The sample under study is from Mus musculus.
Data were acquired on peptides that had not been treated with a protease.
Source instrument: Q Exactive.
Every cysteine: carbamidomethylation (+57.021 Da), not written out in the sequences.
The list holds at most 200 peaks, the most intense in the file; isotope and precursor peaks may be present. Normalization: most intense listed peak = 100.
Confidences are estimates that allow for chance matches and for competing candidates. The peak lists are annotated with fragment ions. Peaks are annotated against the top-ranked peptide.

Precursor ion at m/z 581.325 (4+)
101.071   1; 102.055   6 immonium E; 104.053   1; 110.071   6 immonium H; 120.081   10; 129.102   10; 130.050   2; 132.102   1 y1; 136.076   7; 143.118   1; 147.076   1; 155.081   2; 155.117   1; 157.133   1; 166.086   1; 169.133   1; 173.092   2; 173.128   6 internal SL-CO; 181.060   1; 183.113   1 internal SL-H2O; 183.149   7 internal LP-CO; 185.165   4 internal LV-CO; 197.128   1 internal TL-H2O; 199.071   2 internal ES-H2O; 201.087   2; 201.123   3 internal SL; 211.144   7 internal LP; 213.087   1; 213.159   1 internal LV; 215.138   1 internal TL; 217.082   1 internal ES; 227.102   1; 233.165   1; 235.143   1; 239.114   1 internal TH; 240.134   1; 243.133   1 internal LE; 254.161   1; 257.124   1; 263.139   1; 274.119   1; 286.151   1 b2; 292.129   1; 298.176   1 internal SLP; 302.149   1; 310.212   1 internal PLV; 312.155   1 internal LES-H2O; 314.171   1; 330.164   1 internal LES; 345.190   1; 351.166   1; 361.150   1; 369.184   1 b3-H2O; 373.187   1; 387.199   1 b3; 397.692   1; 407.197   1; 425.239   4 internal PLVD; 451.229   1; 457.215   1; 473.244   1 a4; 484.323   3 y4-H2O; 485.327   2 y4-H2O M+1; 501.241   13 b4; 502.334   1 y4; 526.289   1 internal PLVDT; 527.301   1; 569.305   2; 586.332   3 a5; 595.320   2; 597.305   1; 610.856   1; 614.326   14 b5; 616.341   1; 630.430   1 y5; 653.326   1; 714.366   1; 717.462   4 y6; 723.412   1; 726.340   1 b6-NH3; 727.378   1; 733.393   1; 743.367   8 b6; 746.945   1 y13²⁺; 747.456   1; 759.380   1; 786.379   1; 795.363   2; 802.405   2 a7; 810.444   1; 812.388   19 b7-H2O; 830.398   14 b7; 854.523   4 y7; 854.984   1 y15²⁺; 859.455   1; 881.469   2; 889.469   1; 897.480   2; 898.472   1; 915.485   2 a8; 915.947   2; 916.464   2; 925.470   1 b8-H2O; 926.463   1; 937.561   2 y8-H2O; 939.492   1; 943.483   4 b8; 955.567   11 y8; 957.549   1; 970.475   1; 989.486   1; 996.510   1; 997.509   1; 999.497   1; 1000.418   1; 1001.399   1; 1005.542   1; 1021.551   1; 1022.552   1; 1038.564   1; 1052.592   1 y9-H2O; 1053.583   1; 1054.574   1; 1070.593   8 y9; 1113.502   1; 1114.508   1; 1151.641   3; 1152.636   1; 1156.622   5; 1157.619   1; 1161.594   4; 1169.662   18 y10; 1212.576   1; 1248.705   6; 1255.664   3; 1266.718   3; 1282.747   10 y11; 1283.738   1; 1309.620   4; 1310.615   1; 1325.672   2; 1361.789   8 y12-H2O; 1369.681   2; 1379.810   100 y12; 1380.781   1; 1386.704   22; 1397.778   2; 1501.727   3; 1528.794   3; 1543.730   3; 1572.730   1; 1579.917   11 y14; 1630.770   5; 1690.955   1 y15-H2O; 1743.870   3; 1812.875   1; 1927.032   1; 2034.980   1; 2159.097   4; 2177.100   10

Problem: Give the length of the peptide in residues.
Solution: 20 residues long.

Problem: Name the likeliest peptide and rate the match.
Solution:
1. RETNLESLPLVDTHSKRTLL - firm

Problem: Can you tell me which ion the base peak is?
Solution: The peak at m/z 1379.810 is the ion y12, which here means the last 12 residues (PLVDTHSKRTLL), charge 1+.